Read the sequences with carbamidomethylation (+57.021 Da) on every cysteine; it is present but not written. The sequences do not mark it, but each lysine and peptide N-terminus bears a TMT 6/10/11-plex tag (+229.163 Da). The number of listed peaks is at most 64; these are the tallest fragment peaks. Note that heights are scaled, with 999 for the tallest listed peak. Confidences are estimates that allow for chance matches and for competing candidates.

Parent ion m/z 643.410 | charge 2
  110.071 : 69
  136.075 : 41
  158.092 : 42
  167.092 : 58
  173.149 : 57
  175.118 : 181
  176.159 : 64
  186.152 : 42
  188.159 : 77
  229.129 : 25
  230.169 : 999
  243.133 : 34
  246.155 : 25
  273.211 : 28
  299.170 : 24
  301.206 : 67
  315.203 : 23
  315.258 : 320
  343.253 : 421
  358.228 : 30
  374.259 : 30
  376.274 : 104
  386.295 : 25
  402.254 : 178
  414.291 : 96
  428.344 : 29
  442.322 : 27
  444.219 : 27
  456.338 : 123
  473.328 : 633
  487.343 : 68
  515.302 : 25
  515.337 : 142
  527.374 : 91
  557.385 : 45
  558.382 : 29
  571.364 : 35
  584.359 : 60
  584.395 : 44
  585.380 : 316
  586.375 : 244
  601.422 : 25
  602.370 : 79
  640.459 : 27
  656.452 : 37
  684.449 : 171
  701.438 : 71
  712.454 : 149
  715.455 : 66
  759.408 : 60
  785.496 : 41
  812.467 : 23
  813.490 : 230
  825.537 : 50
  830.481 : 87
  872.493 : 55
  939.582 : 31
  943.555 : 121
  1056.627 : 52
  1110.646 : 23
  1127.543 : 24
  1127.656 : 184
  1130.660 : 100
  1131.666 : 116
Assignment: IIEVEPK (99%)
Elemental formula: C54[13C]8H106N10[15N]2O16 | Bond coverage: 6 of 6 | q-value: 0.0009 | Source protein: N-terminal amino-acid N(alpha)-acetyltransferase NatA (vnc, Q9VT75)
Peak identities: 230.17 tag ion; 243.13 internal IE; 315.26 a1; 343.25 b1; 376.27 y1; 428.34 a2; 456.34 b2; 473.33 y2; 557.39 a3; 584.36 y3-H2O; 585.38 b3; 602.37 y3; 656.45 a4; 684.45 b4; 701.44 y4; 785.50 a5; 812.47 y5-H2O; 813.49 b5; 830.48 y5; 943.56 y6

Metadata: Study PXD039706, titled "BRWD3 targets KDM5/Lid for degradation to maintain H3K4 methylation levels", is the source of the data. Sample: Drosophila melanogaster. Sample details: material: embryos; time: 18-24 h after egg laying; extract: anti-HA immunoprecipitation; mixed conditions: BRWD3-HA IP and Oregon-R control IP, 3 replicates each. Proteins were digested with trypsin. Data were collected with HCD fragmentation on Orbitrap Fusion.